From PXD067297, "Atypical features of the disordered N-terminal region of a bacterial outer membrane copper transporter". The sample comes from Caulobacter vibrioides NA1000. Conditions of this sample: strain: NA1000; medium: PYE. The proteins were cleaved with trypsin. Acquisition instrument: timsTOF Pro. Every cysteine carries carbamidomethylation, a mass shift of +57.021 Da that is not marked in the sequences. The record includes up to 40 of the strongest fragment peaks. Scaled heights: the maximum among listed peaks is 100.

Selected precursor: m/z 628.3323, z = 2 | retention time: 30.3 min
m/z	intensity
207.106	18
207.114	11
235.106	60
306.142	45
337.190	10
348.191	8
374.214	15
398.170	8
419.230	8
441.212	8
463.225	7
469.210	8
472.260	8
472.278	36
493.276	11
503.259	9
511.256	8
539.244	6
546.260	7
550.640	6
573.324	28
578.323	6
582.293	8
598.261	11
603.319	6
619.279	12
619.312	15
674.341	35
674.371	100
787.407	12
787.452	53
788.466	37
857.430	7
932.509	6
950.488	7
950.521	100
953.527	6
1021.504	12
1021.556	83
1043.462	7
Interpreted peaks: 472.278 y4, 573.324 y5, 674.371 y6, 787.452 y7, 950.521 y8, 1021.556 y9, 235.106 b2, 306.142 b3, 469.210 b4, 582.293 b5, 932.509 y8-H2O, 207.114 a2, 441.212 a4, 348.191 int. AYL, 398.170 int. YAY, 511.256 int. YAYL
Top candidate: AYAYLTTPVEK
Estimated confidence: 99%
Elemental formula: C59H90N12O18
Calculated monoisotopic mass: 1254.6496 Da
Precursor mass error: +0.4 ppm
Share of listed intensity explained: 67%
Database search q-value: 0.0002
From protein: Transcription-repair-coupling factor (mfd, A0A0H3C9F5)
Organism: Caulobacter vibrioides